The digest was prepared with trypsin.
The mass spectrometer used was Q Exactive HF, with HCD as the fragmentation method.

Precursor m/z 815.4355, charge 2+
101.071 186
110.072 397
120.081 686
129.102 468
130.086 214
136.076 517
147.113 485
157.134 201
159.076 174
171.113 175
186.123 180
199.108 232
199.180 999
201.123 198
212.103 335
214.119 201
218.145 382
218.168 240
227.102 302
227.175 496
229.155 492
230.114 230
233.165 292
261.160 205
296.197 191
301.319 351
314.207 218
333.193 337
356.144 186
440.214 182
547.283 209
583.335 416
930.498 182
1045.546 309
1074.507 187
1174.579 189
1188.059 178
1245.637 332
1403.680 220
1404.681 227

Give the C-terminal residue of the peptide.
K (lysine).

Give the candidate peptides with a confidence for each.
{"LLSAAEDTFVHIWK": "very strong, 99%"}

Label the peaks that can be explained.
y1 147.113, y2 333.193, y4 583.335, y8 1045.546, y9 1174.579, b2 227.175, b3 314.207, y1-H2O 129.102, y1-NH3 130.086, b3-H2O 296.197, a2 199.180, int(SA) 159.076, int(LS) 201.123, int(SAA-H2O) 212.103, int(SAA) 230.114, imm H 110.072, imm F 120.081

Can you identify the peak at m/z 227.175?
Ion b2 is the peak at m/z 227.175: the first 2 residues (LL), charge 1+.

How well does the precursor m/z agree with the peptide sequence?
The error is +0.1 ppm, given a calculated m/z of 815.4354.